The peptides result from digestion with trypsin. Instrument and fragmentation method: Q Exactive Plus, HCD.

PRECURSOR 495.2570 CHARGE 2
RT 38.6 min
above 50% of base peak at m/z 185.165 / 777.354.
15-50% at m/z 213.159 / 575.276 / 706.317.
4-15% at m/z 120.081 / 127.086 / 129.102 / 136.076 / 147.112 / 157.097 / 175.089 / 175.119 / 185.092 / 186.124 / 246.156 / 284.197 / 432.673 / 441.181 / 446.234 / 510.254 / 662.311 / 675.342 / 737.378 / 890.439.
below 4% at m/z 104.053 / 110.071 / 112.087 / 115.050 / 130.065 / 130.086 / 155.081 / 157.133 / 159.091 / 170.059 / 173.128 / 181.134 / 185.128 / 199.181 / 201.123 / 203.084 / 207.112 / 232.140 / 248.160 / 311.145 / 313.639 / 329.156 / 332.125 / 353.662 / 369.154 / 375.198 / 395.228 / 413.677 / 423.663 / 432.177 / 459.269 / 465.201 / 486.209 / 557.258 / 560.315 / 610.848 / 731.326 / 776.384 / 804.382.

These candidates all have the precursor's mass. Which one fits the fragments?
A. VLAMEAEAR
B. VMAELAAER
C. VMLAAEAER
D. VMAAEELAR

A fits best. Matched b and y ions: 11 for A, 4 for B, 4 for C and 3 for D.

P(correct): 0.99
Marked peaks:
- 777.354: y7+
- 185.165: a2+
- 213.159: b2+
- 706.317: y6+
- 575.276: y5+
- 890.439: y8+
- 446.234: y4+
- 175.119: y1+
- 284.197: b3+
- 246.156: y2+
- 175.089: internal-AM-CO
- 375.198: y3+
- 157.133: internal-LA-CO
- 104.053: Imm-M
- 185.128: internal-LA
- 203.084: internal-AM
- 353.662: y6++
- 112.087: Imm-R-NH3
- 332.125: internal-AME